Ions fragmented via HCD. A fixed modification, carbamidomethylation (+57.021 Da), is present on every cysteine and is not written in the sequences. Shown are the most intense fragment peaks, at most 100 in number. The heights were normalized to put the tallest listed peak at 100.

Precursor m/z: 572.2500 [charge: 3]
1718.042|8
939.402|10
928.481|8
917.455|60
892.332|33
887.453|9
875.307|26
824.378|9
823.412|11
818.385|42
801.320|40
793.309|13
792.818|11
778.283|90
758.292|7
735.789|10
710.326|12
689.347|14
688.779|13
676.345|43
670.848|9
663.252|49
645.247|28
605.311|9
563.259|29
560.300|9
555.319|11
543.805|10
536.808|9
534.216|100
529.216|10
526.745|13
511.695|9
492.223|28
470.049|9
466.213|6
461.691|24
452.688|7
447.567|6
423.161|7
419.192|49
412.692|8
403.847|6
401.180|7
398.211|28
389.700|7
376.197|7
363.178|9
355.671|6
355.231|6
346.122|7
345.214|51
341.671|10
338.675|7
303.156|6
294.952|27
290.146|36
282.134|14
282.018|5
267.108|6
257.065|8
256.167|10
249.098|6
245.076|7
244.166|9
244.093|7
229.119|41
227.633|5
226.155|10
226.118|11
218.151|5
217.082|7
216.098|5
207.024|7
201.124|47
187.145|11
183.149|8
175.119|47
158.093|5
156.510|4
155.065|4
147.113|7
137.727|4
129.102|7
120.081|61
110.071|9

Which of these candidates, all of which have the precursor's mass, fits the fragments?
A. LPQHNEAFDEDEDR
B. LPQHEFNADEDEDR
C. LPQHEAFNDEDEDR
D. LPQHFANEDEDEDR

C fits best. Count the b and y ions that match: 9 for A, 11 for B, 15 for C and 9 for D.

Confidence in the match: 0.99
Marked peaks: y1 175.119, y2 290.146, y3 419.192, y4 534.216, y5 663.252, y6 778.283, y7 892.332, y11++ 688.779, y13++ 801.320, b5 605.311, b5++ 303.156, b6 676.345, b6++ 338.675, b7 823.412, b9++ 526.745, y1-NH3 158.093, y3-H2O 401.180, y5-H2O 645.247, y7-NH3 875.307, y8-NH3++ 511.695, y13-NH3++ 792.818, a2 183.149, internal-DE-CO 217.082, internal-PQ 226.118, internal-DE 245.076, internal-HE-H2O 249.098, internal-HE 267.108, internal-PQH 363.178, internal-PQHE 492.223, internal-PQHEA 563.259, internal-PQHEAF 710.326, imm. H 110.071, imm. F 120.081